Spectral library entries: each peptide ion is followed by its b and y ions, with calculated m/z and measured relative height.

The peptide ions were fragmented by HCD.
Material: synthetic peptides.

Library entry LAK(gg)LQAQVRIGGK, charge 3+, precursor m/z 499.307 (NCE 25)
147.113 5 y1
185.128 21 b2
204.134 2 y2
261.156 11 y3
334.708 3 b5++
379.238 5 y7++
414.756 8 y8++
427.266 29 b3
478.785 22 y9++
530.341 6 y5
535.327 77 y10++
540.350 10 b4
629.409 8 y6
656.396 100 y11++
668.409 4 b5
691.915 90 y12++
757.468 7 y7
828.505 13 y8
956.564 6 y9
1069.648 2 y10

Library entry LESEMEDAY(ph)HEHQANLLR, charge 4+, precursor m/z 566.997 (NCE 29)
175.119 14 y1
243.134 64 b2
288.203 4 y2
330.166 3 b3
401.287 3 y3
426.246 3 y7++
477.889 3 y11+++
515.330 10 y4
516.231 8 y12+++
559.297 19 y9++
586.367 20 y5
602.926 45 y14+++
674.951 44 y16+++
680.812 37 y10++
714.426 18 y6
716.330 45 y11++
773.844 93 y12++
838.365 81 y13++
851.485 9 y7
903.885 100 y14++
968.406 9 y15++
980.527 3 y8
1117.586 3 y9

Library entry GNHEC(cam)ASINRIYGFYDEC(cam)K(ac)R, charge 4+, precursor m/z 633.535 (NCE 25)
175.119 5 y1
253.131 2 y3++
317.652 2 y4++
345.224 7 y2
375.166 7 y5++
378.640 1 b7++
438.173 1 b4
456.698 13 y6++
491.561 5 b13+++
505.255 25 y3
570.254 6 b10++
626.796 14 b11++
634.298 35 y4
708.328 12 b12++
736.839 58 b13++
749.325 46 y5
756.273 1 b7
810.373 100 b14++
831.888 7 y12++
888.430 3 y13++
891.904 17 b15++
912.388 9 y6
931.946 4 y14++
949.418 15 b16++
1013.939 3 b17++

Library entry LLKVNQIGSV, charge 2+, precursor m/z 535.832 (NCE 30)
118.086 62 y1
205.118 100 y2
227.175 47 b2
262.140 47 y3
348.724 27 b6++
355.270 10 b3
375.224 16 y4
405.266 6 b7++
433.777 8 b8++
454.339 25 b4
477.293 14 b9++
503.282 9 y5
568.382 12 b5
617.325 7 y6
696.440 81 b6
716.394 4 y7
809.524 52 b7
844.489 90 y8
866.546 27 b8
953.578 15 b9
957.573 19 y9

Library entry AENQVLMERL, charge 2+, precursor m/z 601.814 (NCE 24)
132.102 2 y1
201.087 18 b2
288.203 10 y2
315.130 9 b3
417.246 18 y3
443.188 21 b4
501.774 22 y8++
536.266 12 b9++
542.257 25 b5
548.286 44 y4
566.295 4 y9++
655.341 10 b6
661.370 100 y5
760.439 50 y6
786.381 3 b7
888.497 16 y7
915.424 2 b8
1002.540 24 y8
1071.525 2 b9

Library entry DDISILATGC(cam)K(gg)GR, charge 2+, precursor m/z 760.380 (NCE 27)
175.119 2 y1
231.061 6 b2
232.140 5 y2
344.145 19 b3
431.177 27 b4
474.278 4 y3
488.753 6 y8++
544.261 14 b5
545.295 3 y9++
588.811 9 y10++
634.309 9 y4
645.353 3 y11++
657.345 10 b6
691.330 44 y5
728.383 4 b7
792.378 65 y6
829.430 2 b8
863.415 100 y7
976.499 96 y8
1089.583 18 y9
1176.615 23 y10

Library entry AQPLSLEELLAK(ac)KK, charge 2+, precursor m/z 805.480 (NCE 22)
147.113 6 y1
200.103 10 b2
275.208 2 y2
410.240 2 b4
445.313 2 y3
516.350 2 y4
705.932 100 y12++
742.519 1 y6
871.561 1 y7
981.525 1 b9
1000.604 5 y8
1113.688 3 y9
1200.720 7 y10
1410.857 15 y12